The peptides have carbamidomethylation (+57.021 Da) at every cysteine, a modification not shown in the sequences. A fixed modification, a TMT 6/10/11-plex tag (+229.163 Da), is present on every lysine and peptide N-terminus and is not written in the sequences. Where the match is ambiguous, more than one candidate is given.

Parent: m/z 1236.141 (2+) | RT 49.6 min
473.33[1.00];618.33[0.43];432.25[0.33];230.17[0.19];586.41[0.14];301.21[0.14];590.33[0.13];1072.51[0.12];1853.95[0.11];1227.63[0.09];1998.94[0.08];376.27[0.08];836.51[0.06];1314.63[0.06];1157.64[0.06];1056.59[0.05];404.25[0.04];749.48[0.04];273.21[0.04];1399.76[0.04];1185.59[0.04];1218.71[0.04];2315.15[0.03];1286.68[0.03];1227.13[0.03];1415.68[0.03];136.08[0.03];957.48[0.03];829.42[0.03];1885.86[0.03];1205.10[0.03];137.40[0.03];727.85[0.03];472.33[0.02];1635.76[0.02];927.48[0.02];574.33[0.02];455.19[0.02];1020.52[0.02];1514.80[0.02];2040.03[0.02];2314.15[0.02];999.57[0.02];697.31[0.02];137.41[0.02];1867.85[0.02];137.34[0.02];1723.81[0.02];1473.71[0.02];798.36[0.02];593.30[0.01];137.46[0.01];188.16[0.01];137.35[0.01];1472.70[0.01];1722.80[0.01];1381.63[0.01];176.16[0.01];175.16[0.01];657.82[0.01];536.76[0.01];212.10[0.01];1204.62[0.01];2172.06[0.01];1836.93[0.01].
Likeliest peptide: AMWPNQDLETGYSYLPK (prob. 0.99)
Modified residues: only the fixed ones | Bond coverage: 15 of 16 | Neutral mass: 2470.267 Da | Order taken from the database: P4-N5
Labelled peaks: 136.08 [immonium Y] | 212.10 [internal PN] | 230.17 [cleaved tag] | 273.21 [a1] | 301.21 [b1] | 376.27 [y1] | 404.25 [a2] | 432.25 [b2] | 455.19 [internal PNQD] | 473.33 [y2] | 586.41 [y3] | 590.33 [a3] | 618.33 [b3] | 697.31 [internal PNQDLE] | 749.48 [y4] | 829.42 [b5] | 836.51 [y5] | 927.48 [y14++] | 957.48 [b6] | 999.57 [y6] | 1020.52 [y15++] | 1056.59 [y7] | 1072.51 [b7] | 1157.64 [y8] | 1185.59 [b8] | 1227.13 [precursor-H2O++] | 1227.63 [precursor-NH3++] | 1286.68 [y9] | 1314.63 [b9] | 1399.76 [y10] | 1415.68 [b10] | 1472.70 [b11] | 1473.71 [b11 iso1] | 1514.80 [y11] | 1635.76 [b12] | 1722.80 [b13] | 1723.81 [b13 iso1] | 1836.93 [y14-NH3] | 1853.95 [y14] | 1867.85 [b14-H2O] | 1885.86 [b14] | 1998.94 [b15] | 2040.03 [y15]

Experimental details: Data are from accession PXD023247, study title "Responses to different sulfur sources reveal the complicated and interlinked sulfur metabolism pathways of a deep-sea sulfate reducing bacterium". Origin (species): Oceanidesulfovibrio marinus. A sulfate-reducing bacterium isolated from deep-sea cold seep sediment was grown in sulfate-reducing medium with different added sulfur sources (sulfate, thiosulfate, sulfite, sulfide) or incubated in situ at a cold seep versus the laboratory, and its proteome was compared by TMT-labelled quantitative proteomics. The runs are high-pH reverse-phase fractions of a pooled TMT-labelled peptide mixture. The sample: run type: fraction series; strain: CS1; material: cells. enzyme=trypsin. Instrument = Q Exactive Plus; fragmentation = HCD.